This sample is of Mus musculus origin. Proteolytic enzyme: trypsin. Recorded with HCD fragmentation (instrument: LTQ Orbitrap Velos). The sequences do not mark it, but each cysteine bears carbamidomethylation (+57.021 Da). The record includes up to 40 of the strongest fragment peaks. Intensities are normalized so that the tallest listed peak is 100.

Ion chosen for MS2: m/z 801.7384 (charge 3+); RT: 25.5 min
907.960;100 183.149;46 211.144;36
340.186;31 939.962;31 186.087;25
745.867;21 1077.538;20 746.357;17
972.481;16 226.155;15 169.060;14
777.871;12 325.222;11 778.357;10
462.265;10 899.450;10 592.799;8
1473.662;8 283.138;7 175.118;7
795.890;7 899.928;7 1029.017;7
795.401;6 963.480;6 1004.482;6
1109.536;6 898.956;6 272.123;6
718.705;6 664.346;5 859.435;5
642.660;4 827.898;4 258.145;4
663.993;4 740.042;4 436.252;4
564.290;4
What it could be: {"GQPLEPKVYTM(+31.99)GPPREELSSR": "40%"}
Observed mass: 2402.193 Da
Fragment matches: b2-NH3 169.060; y1 175.118; b2 186.087; b3 283.138; int. PKV 325.222; int. PLE 340.186; y4 462.265; y10^2 564.290; y19^3 740.042; y13^2 777.871; y7-NH3 859.435; y16^2 939.962; y17^2 1004.482